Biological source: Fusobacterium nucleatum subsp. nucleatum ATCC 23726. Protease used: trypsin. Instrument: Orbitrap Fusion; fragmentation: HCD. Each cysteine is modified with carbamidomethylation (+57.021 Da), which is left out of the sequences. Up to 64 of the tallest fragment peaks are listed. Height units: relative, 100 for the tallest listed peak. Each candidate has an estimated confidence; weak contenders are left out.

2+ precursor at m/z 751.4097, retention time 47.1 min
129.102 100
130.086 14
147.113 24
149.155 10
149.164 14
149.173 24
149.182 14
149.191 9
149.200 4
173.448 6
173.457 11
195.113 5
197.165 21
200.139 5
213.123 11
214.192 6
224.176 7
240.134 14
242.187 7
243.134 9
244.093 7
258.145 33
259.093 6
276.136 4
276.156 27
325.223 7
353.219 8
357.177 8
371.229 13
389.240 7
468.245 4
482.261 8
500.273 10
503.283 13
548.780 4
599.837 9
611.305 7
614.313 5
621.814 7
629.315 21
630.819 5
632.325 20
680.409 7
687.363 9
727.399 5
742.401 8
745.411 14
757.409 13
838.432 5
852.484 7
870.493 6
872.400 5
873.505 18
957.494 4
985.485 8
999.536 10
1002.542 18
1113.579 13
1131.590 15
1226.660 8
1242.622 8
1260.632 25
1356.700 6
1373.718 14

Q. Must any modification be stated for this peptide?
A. No modification to report.

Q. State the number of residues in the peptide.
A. The peptide has 12 residues.

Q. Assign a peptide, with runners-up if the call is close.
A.
  KIEEEKIENIEK (prob. 0.99)

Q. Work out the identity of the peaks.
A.
147.113 y1
276.156 y2
389.240 y3
503.283 y4
632.325 y5
745.411 y6
873.505 y7
1002.542 y8
1131.590 y9
1260.632 y10
630.819 y10^2
1373.718 y11
687.363 y11^2
242.187 b2
371.229 b3
500.273 b4
629.315 b5
757.409 b6
870.493 b7
999.536 b8
1113.579 b9
1226.660 b10
129.102 y1-H2O
130.086 y1-NH3
258.145 y2-H2O
614.313 y5-H2O
727.399 y6-H2O
1242.622 y10-H2O
621.814 y10-H2O^2
1356.700 y11-NH3
224.176 b2-H2O
353.219 b3-H2O
482.261 b4-H2O
611.305 b5-H2O
852.484 b7-H2O
548.780 b9-NH3^2
214.192 a2
742.401 precursor-H2O^2
243.134 IE internal
244.093 EN internal
259.093 EE internal
357.177 IEN internal

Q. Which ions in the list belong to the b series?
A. b2, b3, b4, b5, b6, b7, b8, b9 and b10.

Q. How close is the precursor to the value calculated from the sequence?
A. Computed m/z 751.4090, giving +0.9 ppm error.

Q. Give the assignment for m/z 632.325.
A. m/z 632.325 corresponds to y5, i.e. the last 5 residues (ENIEK), charge 1+.